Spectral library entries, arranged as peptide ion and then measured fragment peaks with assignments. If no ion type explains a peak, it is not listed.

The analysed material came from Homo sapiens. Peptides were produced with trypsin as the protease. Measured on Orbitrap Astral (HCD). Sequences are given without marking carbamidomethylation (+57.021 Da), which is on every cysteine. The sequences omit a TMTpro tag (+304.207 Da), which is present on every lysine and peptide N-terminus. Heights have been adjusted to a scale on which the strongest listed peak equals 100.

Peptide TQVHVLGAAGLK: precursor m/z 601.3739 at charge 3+
mz[110.071]=100.00 imm(H)
mz[242.149]=6.43 int LGA
mz[274.188]=3.74 y2-NH3++
mz[385.726]=83.25 b4++
mz[435.262]=14.45 b5++
mz[451.318]=30.81 y1
mz[491.804]=6.17 b6++
mz[520.313]=8.54 b7++
mz[534.321]=30.83 b2
mz[564.405]=6.71 y2
mz[595.703]=6.71 p-NH3+++
mz[605.394]=9.36 a3
mz[621.423]=19.36 y3
mz[633.390]=83.69 b3
mz[692.458]=11.17 y4
mz[763.501]=6.74 y5
mz[770.448]=9.49 b4
mz[820.521]=18.12 y6
mz[933.602]=10.53 y7
Estimated confidence: very strong

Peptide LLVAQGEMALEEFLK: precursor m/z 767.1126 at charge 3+
mz[305.213]=22.26 cleaved tag
mz[451.319]=100.00 y1
mz[564.402]=65.53 y2
mz[630.450]=39.59 b3
mz[701.485]=67.61 b4
mz[829.552]=39.61 b5
mz[951.543]=15.69 y5-H2O
mz[1015.613]=25.14 b7
mz[1146.639]=14.41 b8
Estimated confidence: very strong

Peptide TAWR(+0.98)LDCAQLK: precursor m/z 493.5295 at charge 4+
mz[159.091]=39.87 imm(W)
mz[204.079]=2.99 int CA-CO
mz[229.117]=11.05 int LD
mz[232.073]=2.90 int CA
mz[276.064]=10.28 int DC
mz[282.704]=4.55 y2++
mz[305.213]=6.37 cleaved tag
mz[344.171]=3.26 int WR(+0.98)
mz[360.132]=6.29 int CAQ
mz[389.148]=6.68 int LDC
mz[402.221]=13.81 b4-NH3++
mz[406.261]=22.28 b1
mz[410.736]=10.49 b4++
mz[449.304]=4.22 a2
mz[451.319]=100.00 y1
mz[458.763]=5.69 b5-NH3++
mz[459.289]=7.23 b2-H2O
mz[475.159]=5.15 int DCAQ
mz[477.298]=45.51 b2
mz[489.270]=9.25 p-NH3++++
mz[564.403]=76.86 y2
mz[635.382]=4.06 a3
mz[663.377]=38.16 b3
mz[675.433]=10.61 y3-NH3
mz[692.462]=10.62 y3
mz[803.435]=37.79 b4-NH3
mz[820.461]=5.05 b4
mz[916.521]=2.96 b5-NH3
mz[1031.548]=4.11 b6-NH3
Estimated confidence: strong